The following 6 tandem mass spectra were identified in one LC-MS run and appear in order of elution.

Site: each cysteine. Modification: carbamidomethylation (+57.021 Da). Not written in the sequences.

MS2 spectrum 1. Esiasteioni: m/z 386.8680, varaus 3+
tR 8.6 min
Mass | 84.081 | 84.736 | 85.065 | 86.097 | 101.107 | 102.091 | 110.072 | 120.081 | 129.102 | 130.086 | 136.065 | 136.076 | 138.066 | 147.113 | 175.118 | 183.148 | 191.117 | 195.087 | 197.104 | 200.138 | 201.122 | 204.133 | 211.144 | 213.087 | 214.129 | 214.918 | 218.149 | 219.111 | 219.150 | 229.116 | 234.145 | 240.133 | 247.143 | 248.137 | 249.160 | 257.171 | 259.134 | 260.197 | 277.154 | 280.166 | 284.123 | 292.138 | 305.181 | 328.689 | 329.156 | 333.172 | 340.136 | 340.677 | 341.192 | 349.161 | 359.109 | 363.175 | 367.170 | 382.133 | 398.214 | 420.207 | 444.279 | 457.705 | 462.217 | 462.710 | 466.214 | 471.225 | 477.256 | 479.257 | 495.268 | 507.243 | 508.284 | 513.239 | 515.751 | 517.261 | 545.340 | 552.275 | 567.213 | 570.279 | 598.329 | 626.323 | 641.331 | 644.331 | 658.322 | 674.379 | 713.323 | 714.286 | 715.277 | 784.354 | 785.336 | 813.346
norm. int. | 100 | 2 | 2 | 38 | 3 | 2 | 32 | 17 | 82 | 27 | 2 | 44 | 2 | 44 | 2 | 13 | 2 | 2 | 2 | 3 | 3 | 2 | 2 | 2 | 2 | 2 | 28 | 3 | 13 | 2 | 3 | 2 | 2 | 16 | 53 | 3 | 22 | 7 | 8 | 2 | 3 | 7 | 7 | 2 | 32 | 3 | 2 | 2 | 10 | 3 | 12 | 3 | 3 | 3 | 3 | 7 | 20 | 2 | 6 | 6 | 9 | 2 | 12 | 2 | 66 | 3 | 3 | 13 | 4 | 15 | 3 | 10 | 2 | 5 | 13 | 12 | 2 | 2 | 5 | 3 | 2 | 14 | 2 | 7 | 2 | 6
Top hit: KVFANHEDAK
Chance of being right: 99%
Explained peaks:
84.08  imm K-NH3
129.10  y1-H2O
147.11  y1
110.07  imm H
218.15  y2
130.09  y1-NH3
120.08  imm F
466.21  y8²⁺
784.35  y7
462.71  b8-NH3²⁺
462.22  y4
515.75  y9²⁺
101.11  a1
382.13  internal HED
201.12  y2-NH3
200.14  y2-H2O
333.17  y3
507.24  y9-NH3²⁺
211.14  b2-NH3
713.32  y6
471.23  b8²⁺
457.71  y8-NH3²⁺
340.68  b6-NH3²⁺

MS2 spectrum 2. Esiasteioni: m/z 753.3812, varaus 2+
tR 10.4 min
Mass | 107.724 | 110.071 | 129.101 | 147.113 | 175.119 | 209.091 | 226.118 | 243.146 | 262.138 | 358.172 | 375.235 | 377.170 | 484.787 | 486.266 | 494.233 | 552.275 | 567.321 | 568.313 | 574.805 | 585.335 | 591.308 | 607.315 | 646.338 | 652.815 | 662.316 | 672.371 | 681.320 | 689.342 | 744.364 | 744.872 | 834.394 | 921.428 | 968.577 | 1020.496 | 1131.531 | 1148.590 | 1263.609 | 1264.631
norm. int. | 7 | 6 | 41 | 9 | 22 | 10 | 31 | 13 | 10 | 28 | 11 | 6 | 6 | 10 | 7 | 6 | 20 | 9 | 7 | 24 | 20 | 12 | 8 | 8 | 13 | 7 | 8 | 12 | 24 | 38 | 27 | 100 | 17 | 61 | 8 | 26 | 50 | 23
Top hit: NKDKVSGADTDTVR
Chance of being right: 99%
Explained peaks:
921.43  y9
1020.50  y10
1263.61  y12
744.87  prec-NH3²⁺
226.12  b2-NH3
358.17  b3
834.39  y8
1148.59  y11
585.34  b5
175.12  y1
591.31  y5
567.32  b5-H2O
243.15  b2
375.24  y3
486.27  b4
568.31  b5-NH3
1131.53  b11
574.81  y11²⁺
672.37  b6

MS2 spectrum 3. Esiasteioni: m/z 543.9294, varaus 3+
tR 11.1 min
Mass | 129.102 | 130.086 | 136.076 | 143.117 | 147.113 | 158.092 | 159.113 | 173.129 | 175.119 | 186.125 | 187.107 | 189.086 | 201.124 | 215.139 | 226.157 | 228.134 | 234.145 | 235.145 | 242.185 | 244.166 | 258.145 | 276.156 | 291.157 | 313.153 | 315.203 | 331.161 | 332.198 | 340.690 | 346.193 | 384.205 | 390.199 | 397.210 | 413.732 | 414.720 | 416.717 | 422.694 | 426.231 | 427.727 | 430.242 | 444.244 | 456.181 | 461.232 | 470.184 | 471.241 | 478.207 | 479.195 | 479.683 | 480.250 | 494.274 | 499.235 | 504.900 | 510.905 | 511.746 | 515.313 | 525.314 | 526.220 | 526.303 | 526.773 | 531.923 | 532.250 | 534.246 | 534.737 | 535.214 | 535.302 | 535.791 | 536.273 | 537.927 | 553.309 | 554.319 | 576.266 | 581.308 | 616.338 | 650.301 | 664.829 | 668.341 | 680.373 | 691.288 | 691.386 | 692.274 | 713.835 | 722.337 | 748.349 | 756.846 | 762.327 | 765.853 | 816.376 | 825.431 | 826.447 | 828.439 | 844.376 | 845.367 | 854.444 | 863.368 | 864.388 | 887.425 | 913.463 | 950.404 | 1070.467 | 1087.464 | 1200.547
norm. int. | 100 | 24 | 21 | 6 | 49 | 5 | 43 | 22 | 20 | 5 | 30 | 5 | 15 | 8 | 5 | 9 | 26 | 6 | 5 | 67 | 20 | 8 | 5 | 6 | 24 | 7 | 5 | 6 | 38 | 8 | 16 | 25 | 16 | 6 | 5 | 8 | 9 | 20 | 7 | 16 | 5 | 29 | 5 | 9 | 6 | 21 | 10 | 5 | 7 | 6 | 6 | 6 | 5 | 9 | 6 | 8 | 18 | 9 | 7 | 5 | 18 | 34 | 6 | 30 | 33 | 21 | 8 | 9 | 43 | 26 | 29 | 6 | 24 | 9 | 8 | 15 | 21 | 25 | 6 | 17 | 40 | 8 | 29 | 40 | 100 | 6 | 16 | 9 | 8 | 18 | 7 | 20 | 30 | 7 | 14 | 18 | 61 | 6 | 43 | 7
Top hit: VSDKIHSTADDANEK
Chance of being right: 99%
Explained peaks:
129.10  y1-H2O
765.85  y14²⁺
950.40  y9
147.11  y1
159.11  a2
1087.46  y10
762.33  y7
722.34  y13²⁺
187.11  b2
863.37  y8
756.85  y14-H2O²⁺
461.23  y4
576.27  y5
130.09  y1-NH3
691.29  y6
258.15  y2-H2O
713.84  y13-NH3²⁺
390.20  y3
444.24  internal SDKI
680.37  b6
664.83  y12²⁺
537.93  prec-H2O³⁺
276.16  y2
384.21  b7²⁺
494.27  internal DKIH
1200.55  y11
331.16  internal SDK
845.37  y8-H2O
510.91  y14³⁺
313.15  internal SDK-H2O
340.69  b6²⁺

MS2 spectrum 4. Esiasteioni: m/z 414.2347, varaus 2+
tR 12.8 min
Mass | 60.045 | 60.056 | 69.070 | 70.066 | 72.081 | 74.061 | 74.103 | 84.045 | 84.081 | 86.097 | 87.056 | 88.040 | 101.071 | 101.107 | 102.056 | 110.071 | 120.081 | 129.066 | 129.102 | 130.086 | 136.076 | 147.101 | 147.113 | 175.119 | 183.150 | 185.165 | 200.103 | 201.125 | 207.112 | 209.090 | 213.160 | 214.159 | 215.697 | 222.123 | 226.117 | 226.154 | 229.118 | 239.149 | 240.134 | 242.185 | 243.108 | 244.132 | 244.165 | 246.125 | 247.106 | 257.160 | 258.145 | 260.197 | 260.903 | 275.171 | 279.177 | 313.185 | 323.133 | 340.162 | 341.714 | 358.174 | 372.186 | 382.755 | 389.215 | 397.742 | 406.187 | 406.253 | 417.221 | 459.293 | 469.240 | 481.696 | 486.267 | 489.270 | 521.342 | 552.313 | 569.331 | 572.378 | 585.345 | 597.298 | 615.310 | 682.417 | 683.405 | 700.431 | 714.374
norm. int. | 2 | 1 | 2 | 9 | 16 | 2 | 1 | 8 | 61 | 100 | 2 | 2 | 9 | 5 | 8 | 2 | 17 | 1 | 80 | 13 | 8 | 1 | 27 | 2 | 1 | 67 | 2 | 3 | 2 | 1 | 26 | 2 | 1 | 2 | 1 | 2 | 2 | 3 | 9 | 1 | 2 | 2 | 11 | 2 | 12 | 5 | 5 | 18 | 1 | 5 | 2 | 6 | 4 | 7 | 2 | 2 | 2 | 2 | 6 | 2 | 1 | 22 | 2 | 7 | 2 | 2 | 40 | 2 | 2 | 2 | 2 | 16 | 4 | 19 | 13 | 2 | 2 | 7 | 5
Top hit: IVEPNQK
Chance of being right: 99%
Explained peaks:
86.10  imm L/I
129.10  y1-H2O
185.17  a2
84.08  imm K-NH3
486.27  y4
147.11  y1
213.16  b2
597.30  y5-H2O
72.08  imm V
130.09  y1-NH3
615.31  y5
70.07  imm P
101.07  imm Q
84.05  imm E-H2O
102.06  imm E
340.16  internal PNQ
389.22  y3
714.37  y6
257.16  y2-H2O
275.17  y2
101.11  imm K
258.15  y2-NH3
201.13  internal VE-CO
229.12  internal VE
469.24  y4-NH3
372.19  y3-NH3
87.06  imm N
243.11  internal NQ

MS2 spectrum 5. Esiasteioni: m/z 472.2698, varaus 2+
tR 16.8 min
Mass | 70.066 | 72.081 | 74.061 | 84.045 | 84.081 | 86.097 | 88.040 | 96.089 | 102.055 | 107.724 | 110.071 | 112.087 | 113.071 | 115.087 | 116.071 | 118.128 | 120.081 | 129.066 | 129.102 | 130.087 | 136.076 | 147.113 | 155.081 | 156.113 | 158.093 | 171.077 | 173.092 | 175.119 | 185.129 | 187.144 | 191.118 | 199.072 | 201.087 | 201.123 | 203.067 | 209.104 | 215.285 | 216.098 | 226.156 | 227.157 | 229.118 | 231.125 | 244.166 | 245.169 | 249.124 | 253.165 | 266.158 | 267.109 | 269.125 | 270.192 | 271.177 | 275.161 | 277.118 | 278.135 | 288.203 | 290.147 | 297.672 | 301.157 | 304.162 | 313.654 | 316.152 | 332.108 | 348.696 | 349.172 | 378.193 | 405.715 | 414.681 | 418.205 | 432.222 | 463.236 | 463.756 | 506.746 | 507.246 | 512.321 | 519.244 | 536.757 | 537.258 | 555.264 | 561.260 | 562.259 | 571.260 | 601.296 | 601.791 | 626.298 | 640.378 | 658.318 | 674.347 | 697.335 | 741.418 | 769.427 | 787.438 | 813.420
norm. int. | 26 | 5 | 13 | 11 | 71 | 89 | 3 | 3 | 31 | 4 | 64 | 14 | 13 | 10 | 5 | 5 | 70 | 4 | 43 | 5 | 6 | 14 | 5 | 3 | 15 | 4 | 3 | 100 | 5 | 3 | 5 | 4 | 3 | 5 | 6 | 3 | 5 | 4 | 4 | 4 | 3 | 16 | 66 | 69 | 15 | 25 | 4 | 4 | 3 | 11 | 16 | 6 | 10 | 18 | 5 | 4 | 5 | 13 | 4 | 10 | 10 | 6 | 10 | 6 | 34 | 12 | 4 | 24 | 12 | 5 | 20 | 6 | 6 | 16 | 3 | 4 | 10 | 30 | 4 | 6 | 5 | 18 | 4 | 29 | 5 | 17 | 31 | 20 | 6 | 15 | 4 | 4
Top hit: IRLEQER
Chance of being right: 99%
Explained peaks:
175.12  y1
86.10  imm L/I
674.35  y5
102.06  imm E
253.17  b2-NH3
463.76  prec-NH3²⁺
512.32  b4
158.09  y1-NH3
769.43  b6
112.09  imm R-NH3
432.22  y3
270.19  b2
84.05  imm E-H2O
640.38  b5
561.26  y4
813.42  y6-NH3
304.16  y2

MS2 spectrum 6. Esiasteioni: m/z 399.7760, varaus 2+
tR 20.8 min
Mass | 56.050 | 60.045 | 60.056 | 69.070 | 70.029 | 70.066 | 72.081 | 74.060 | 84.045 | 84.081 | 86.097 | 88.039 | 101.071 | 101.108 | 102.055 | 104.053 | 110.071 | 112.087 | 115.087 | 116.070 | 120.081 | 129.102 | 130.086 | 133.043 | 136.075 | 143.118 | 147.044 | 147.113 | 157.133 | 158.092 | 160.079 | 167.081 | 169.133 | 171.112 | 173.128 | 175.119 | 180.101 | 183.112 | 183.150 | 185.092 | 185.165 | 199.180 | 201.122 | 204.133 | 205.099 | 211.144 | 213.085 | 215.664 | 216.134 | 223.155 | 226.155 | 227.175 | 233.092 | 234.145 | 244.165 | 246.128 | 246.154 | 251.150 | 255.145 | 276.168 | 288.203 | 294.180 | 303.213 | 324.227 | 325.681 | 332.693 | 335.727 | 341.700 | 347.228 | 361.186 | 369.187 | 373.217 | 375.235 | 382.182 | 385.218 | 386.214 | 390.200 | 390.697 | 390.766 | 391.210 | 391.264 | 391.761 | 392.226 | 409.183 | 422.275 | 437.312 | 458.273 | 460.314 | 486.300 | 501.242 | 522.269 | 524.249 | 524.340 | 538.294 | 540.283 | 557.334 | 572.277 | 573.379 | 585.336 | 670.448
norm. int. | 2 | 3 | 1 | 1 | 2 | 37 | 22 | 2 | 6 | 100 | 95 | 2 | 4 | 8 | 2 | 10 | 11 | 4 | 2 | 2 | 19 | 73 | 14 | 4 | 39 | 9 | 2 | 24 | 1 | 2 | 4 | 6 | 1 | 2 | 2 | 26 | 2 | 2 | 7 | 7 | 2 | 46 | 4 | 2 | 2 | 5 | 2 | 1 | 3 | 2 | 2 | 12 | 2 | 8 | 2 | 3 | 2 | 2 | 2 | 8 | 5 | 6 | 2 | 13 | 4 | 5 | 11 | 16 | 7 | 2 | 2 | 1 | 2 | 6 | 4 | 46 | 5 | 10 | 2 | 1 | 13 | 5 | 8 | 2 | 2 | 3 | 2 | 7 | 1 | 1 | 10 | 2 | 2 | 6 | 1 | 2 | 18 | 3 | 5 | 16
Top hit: KPILLSK
Chance of being right: 99%
Explained peaks:
84.08  imm K-NH3
86.10  imm L/I
129.10  y1-H2O
70.07  imm P
147.11  y1
670.45  y6
130.09  y1-NH3
391.26  prec-NH3²⁺
324.23  internal PIL
335.73  y6²⁺
234.15  y2
101.11  a1
347.23  y3
460.31  y4
216.13  y2-H2O
437.31  internal PILL
60.05  imm S
226.16  b2
524.34  internal PILLS
390.77  prec-H2O²⁺

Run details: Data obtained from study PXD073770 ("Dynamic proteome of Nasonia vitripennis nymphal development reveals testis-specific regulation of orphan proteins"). This one is from Nasonia vitripennis. Digestion: trypsin. The instrument used was Q Exactive HF.